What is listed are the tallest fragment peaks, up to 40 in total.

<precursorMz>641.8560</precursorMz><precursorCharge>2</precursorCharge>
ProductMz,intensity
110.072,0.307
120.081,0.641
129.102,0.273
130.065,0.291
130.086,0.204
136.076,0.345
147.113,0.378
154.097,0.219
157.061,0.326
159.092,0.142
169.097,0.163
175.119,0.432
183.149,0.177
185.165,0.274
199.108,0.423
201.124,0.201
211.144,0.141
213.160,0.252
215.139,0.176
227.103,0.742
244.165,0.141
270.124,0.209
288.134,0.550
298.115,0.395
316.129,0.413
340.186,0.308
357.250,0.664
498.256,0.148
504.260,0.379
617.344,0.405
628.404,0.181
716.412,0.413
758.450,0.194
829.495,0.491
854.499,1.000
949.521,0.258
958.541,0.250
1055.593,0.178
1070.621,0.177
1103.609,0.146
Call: EWLPEASLPIK
Posterior probability: 99%
Molecular formula: C61H95N13O17
Monoisotopic mass: 1281.6969 Da
Explained intensity: 36%
Cleavages seen: 5 of 10
Precursor neutral mass: 1281.697 Da
Fragment annotation:
129.102: y1-H2O
130.086: y1-NH3
147.113: y1
159.092: imm(W)
288.134: a2
298.115: b2-H2O
316.129: b2
340.186: int(LPE)
357.250: y3
498.256: int(PEASL)
628.404: y6
854.499: y8

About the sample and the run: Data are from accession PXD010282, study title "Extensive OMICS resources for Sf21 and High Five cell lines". Species listed for the study: Spodoptera frugiperda and Trichoplusia ni. Digestion of the proteins employed trypsin. Peaks come from MaxQuant's processed lists, in which most multiply charged fragments are given as 1+.